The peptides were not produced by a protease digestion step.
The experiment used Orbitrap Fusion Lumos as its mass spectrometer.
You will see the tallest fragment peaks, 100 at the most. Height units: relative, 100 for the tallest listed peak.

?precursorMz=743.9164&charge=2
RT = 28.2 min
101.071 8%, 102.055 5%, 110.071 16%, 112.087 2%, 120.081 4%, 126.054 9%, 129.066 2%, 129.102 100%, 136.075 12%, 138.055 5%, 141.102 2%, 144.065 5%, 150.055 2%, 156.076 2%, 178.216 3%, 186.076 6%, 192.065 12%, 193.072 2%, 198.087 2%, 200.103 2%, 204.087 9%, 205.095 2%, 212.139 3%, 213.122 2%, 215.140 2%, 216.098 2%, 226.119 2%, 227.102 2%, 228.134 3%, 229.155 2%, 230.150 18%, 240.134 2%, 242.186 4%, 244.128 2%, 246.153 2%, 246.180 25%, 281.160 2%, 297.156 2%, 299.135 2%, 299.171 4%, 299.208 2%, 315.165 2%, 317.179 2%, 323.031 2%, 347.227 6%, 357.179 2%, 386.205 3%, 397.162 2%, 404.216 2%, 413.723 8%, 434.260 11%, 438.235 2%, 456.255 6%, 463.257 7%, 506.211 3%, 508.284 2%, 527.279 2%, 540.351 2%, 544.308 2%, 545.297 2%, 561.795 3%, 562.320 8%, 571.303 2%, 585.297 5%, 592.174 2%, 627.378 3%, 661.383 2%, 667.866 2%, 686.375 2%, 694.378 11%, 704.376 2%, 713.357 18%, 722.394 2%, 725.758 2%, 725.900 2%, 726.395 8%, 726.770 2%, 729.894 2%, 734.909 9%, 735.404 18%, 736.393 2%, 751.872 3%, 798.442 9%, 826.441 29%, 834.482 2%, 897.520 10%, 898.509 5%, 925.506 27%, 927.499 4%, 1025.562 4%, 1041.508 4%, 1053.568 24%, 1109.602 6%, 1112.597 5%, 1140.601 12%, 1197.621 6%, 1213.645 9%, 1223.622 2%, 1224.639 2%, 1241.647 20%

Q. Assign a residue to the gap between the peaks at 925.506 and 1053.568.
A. Gap of 128.062 observed, consistent with residue mass 128.059 for glutamine (Q).

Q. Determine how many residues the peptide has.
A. Length: 13 residues.

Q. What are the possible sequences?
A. RAVEEQIVQSTKV
Confidence: 0.99

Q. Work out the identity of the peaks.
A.
101.071 → immonium Q
102.055 → immonium E
112.087 → immonium R-NH3
229.155 → y2-NH3
246.180 → y2
297.156 → int(VQS-H2O)
299.171 → int(STK-H2O)
315.165 → int(VQS)
317.179 → int(STK)
347.227 → y3
357.179 → b6^2
413.723 → b7^2
434.260 → y4
456.255 → b4
463.257 → b8^2
527.279 → b9^2
544.308 → y5-H2O
545.297 → y5-NH3
561.795 → b10-H2O^2
562.320 → y5
585.297 → b5
661.383 → y6
713.357 → b6
734.909 → p-H2O^2
735.404 → p-NH3^2
798.442 → a7
826.441 → b7
925.506 → b8
1053.568 → b9
1112.597 → a10
1140.601 → b10
1213.645 → a11
1223.622 → b11-H2O
1241.647 → b11

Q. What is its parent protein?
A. Aspartate, glycine, lysine and serine-rich protein (LOC103512488, A0A3Q0IZR5), residues 595 to 607.

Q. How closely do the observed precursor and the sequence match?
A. The expected m/z is 743.9148, making the error +2.1 ppm.